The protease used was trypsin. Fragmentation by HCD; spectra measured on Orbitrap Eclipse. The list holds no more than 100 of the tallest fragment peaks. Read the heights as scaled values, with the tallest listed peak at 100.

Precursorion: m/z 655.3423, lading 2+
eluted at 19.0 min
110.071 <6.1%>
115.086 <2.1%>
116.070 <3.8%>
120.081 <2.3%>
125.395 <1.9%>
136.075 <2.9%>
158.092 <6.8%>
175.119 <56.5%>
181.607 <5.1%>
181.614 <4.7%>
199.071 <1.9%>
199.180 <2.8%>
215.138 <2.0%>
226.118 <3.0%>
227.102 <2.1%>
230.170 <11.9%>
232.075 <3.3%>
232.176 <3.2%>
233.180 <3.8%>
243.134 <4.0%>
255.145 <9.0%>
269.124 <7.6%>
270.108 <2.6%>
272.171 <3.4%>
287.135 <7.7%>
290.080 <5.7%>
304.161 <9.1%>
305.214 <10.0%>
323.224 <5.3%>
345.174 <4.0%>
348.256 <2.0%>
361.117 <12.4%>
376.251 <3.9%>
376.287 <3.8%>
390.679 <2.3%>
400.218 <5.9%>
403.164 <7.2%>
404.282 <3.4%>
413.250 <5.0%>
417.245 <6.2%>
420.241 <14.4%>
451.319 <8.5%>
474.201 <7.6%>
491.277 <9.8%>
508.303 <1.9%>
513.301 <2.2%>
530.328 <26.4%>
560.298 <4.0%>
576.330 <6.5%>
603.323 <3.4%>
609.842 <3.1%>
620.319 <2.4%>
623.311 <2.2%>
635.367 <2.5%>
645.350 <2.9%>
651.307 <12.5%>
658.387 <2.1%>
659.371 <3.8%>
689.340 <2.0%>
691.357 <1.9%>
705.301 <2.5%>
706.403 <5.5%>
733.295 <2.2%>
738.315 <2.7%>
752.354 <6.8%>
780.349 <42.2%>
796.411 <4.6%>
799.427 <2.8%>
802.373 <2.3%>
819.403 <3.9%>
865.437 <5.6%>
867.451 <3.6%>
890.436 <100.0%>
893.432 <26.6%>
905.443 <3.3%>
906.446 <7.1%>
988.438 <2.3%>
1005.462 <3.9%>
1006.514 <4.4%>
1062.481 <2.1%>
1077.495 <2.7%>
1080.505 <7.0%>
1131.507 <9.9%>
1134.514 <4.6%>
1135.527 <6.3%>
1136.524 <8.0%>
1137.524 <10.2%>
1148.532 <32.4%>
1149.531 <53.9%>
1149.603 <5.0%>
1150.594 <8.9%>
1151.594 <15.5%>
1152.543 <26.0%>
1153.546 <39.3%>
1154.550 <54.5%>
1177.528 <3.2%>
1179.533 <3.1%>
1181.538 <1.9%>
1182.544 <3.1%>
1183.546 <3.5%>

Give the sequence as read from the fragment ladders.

The precursor m/z of 655.3423 at charge 2+ translates to a neutral mass of 1308.670 Da.

y series from the C-terminal end, starting value H2O + H+ (19.018):
y1 175.119: +156.101 = R
y2 304.161: +129.042 = E
y3 417.245: +113.084 = L/I
y4 530.328: +113.083 = L/I
y5 659.371: +129.043 = E
y6 819.403: +160.032 = C(+57.02)
y7 890.436: +71.033 = A
Last y ion to whole peptide (MH+): 419.24 = D with the terminal +304.21

Reading the b ions from the N-terminus, with a proton (1.007) as the start:
b1 420.241: +419.234 = D with the terminal +304.21
b2 491.277: +71.036 = A
b3 651.307: +160.030 = C(+57.02)
b4 780.349: +129.042 = E
b5 893.432: +113.083 = L/I
b6 1006.514: +113.082 = L/I
What remains between the final b ion and the whole peptide (MH+, less water)? 285.15 = tentatively E + R, or V + W, order unknown

The peptide in the match is [TMTpro]-DAC[Carbamidomethyl]ELIER, at 1308.667 Da by calculation. These steps cannot tell L from I.

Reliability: 0.99
Explained peaks:
mz,ion
890.436,y_7
175.119,y_1
780.349,b_4
893.432,b_5
530.328,y_4
420.241,b_1
651.307,b_3
361.117,internal-AC[Carbamidomethyl]E
305.214,intact tag
491.277,b_2
304.161,y_2
287.135,y_2-NH3
474.201,internal-AC[Carbamidomethyl]EL
403.164,internal-C[Carbamidomethyl]EL
752.354,a_4
158.092,y_1-NH3
417.245,y_3
400.218,y_3-NH3
865.437,a_5
1006.514,b_6
819.403,y_6
659.371,y_5
802.373,y_6-NH3
623.311,a_3
513.301,y_4-NH3